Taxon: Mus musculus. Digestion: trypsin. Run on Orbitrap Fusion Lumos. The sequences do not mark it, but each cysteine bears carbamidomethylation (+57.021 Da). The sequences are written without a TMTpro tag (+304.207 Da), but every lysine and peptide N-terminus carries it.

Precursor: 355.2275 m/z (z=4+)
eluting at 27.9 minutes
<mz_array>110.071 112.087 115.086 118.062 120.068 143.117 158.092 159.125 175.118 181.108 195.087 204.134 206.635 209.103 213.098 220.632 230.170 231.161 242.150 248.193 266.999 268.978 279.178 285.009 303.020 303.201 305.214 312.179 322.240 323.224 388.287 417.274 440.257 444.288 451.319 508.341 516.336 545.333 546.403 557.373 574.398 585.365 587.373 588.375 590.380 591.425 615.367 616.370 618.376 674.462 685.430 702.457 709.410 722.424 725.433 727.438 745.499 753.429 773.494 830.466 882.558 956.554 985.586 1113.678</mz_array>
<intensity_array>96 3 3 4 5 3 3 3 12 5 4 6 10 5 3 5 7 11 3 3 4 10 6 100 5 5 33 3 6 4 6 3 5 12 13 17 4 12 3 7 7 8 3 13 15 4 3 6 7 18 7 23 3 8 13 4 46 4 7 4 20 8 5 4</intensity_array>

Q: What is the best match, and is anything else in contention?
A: RLQAHGK
Assignment confidence: 99%

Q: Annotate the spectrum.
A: 110.071 imm(H) | 745.499 a4 | 305.214 cleaved tag | 702.457 b3 | 674.462 a3 | 508.341 y2 | 451.319 y1 | 231.161 b1++ | 574.398 b2 | 557.373 b2-NH3 | 685.430 b3-NH3 | 773.494 b4 | 546.403 a2 | 112.087 imm(R-NH3)

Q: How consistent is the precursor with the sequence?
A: From the calculated m/z, 355.2275, an error of -0.1 ppm follows.

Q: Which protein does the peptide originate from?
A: Acyl-coenzyme A thioesterase 1 (Acot1, O55137), residues 339 to 345; the same sequence is also encoded elsewhere (other genes: 6).

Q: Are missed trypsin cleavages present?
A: No cut occurred after R1, so the count is 1.

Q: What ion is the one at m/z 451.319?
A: m/z 451.319 is identified as y1, representing the last residue (K), charge 1+.